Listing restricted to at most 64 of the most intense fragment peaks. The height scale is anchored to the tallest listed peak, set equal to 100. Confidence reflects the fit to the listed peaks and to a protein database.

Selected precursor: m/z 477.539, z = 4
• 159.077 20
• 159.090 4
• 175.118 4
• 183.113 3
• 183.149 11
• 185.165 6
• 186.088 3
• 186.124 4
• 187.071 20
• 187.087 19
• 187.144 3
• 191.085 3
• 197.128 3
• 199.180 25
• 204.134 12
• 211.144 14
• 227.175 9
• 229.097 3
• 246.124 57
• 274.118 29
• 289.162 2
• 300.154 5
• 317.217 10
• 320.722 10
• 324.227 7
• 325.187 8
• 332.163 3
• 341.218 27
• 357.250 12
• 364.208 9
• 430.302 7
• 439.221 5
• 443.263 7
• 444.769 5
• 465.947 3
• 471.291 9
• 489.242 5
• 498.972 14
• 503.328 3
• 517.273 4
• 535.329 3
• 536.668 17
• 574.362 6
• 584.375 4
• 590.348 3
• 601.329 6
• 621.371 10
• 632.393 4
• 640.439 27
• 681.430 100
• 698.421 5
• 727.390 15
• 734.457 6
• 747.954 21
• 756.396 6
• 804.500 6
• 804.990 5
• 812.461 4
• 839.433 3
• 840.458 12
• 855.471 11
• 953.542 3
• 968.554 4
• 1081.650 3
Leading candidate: GEIIVDRENLKPIIIGK
How sure: near certain, 99%
Elemental formula: C86H151N23O25; Monoisotopic mass: 1906.1251 Da; Matched intensity: 28%; Cleavages seen: 8 of 16; Neutral mass: 1906.127 Da
Assignments: 640.439 y6; 747.954 y13 2+; 159.077 a2; 187.071 b2; 536.668 y14 3+; 498.972 y13 3+; 204.134 y2; 320.722 y6 2+; 317.217 y3; 430.302 y4; 324.227 internal PII; 804.500 y14 2+; 574.362 y15 3+; 300.154 b3; 698.421 y12 2+; 186.124 y2-H2O; 632.393 y11-NH3 2+; 465.947 y12 3+
Likely co-fragmented peptide: SWPINPLK (2+), giving 274.118 b2; 357.250 y3; 471.291 y4; 584.375 y5; 681.430 y6

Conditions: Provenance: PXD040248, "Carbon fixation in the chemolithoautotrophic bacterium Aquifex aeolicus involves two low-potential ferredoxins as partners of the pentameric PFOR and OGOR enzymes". The sample originates from Aquifex aeolicus. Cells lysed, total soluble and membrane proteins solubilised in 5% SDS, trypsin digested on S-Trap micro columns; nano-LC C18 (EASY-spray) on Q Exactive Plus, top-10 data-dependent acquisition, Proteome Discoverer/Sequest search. Sample details: strain: VF5; material: cells; medium: SME mineral medium with H2/CO2 and thiosulfate; time: late exponential phase; extract: soluble fraction. The protease here was trypsin. Fragmented using HCD.